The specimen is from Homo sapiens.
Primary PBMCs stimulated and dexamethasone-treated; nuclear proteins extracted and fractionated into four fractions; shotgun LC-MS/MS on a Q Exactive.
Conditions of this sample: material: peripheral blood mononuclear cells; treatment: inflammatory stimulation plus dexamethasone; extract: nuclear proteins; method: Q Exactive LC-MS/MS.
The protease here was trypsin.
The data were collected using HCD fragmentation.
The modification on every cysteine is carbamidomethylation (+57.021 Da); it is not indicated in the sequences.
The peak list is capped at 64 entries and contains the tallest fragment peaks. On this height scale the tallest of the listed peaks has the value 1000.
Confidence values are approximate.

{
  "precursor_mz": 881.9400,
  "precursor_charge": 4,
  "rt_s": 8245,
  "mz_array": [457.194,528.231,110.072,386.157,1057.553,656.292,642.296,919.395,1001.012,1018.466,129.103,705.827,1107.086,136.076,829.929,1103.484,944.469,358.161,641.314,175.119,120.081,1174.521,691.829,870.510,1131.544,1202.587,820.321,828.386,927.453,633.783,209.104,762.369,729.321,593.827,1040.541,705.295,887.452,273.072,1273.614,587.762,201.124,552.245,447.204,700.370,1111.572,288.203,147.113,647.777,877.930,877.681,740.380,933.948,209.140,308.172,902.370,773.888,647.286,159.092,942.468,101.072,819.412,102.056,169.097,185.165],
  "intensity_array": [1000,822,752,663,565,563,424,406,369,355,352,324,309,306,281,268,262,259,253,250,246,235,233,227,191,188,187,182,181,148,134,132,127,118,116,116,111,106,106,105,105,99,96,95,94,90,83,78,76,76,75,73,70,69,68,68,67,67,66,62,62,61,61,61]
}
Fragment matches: 175.119: y1; 870.510: y8; 593.827: y10^2; 829.929: y14^2; 887.452: y15^2; 944.469: y16^2; 1001.012: y17^2; 1057.553: y18^2; 1107.086: y19^2; 1103.484: b9; 552.245: b9^2; 1174.521: b10; 587.762: b10^2; 656.292: b11^2; 705.827: b12^2; 762.369: b13^2; 169.097: b2-NH3; 647.286: b11-H2O^2; 647.777: b11-NH3^2; 308.172: AHV internal; 101.072: Q immonium; 102.056: E immonium; 110.072: H immonium
Rank 1: KGEREEMQDAHVILNDITEECRPPSSLITR with an M+1 precursor
ID confidence: high
Mods: only the fixed ones
Elemental formula: C146H243N45O52S2
Explained intensity: 39%
Species: Homo sapiens
Neutral mass: 3523.731 Da (M+1 peak)